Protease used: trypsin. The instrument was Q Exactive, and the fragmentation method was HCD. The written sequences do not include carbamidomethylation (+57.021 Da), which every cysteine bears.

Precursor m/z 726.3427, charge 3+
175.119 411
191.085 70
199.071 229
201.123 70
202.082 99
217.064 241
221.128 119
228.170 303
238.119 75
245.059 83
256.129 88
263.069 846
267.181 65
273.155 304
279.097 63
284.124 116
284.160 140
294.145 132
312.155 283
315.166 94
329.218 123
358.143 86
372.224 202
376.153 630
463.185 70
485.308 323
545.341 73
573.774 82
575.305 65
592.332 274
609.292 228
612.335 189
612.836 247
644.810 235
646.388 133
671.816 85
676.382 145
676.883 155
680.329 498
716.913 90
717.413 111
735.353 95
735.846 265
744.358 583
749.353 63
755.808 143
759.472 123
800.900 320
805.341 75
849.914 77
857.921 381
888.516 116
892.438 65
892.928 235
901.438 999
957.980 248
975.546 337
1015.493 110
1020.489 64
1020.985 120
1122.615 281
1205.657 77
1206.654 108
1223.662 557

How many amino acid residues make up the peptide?
20 residues long.

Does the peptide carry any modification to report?
Yes, it is modified: oxidation on M1.

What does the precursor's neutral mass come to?
The m/z less the proton mass (1.00728), all multiplied by 3, is 2176.006 Da.

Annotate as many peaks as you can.
175.119: y1 +R, 592.332: y4 +NFR, 573.774: y10^2+, 609.292: y11^2+ +A, 644.810: y12^2+ +A, 680.329: y13^2+ +A, 744.358: y14^2+ +Q, 800.900: y15^2+ +L, 857.921: y16^2+ +N, 901.438: y17^2+ +S, 957.980: y18^2+ +L, 1015.493: y19^2+ +D, 263.069: b2 +M[Oxidation]D, 376.153: b3 +L, 463.185: b4 +S, 575.305: y4-NH3, 671.816: y13-NH3^2+, 735.353: y14-H2O^2+, 892.438: y17-H2O^2+, 892.928: y17-NH3^2+, 199.071: b2-CH4SO, 245.059: b2-H2O, 312.155: b3-CH4SO, 358.143: b3-H2O, 201.123: internal-LS, 202.082: internal-SN, 315.166: internal-LSN

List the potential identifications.
M[Oxidation]DLSNLQAAAGSAHSDNFRR 99%

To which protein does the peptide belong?
Large ribosomal subunit protein uL15 (rplO, C7GCY5), residues 1 to 20.

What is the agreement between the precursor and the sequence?
Compared with the calculated m/z (726.3433), the error amounts to -0.8 ppm.

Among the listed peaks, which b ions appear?
b2, b3 and b4.

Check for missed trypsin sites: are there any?
No cut occurred after R19, so the count is 1.